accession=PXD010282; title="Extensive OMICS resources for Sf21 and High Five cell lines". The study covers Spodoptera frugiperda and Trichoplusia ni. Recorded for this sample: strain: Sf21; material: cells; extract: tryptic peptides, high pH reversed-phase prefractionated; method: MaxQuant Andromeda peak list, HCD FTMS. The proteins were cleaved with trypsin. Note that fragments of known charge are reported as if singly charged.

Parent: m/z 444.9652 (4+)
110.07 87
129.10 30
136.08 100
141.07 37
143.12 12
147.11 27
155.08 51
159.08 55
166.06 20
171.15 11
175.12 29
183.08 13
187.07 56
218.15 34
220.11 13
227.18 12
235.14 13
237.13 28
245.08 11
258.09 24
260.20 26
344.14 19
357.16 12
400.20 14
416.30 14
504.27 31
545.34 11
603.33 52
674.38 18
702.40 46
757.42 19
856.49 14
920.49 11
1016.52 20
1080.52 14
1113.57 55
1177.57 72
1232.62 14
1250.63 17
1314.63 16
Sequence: EAYVHPC(cam)VM(ox)EELKR, 99%
Mods: carbamidomethylation on C7 and oxidation on M9
Elemental formula: C76H121N21O24S2
Cleavages seen: 8 of 13
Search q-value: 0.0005
Explained peaks: y1 (175.12), y3 (416.30), y4 (545.34), y5 (674.38), y7 (920.49), y8 (1080.52), y9 (1177.57), y10 (1314.63), y6-CH4SO (757.42), y7-CH4SO (856.49), y8-CH4SO (1016.52), y9-CH4SO (1113.57), y10-CH4SO (1250.63), b2-H2O (183.08), int. PC(cam)V (357.16), int. YVH (400.20), H immonium (110.07), Y immonium (136.08)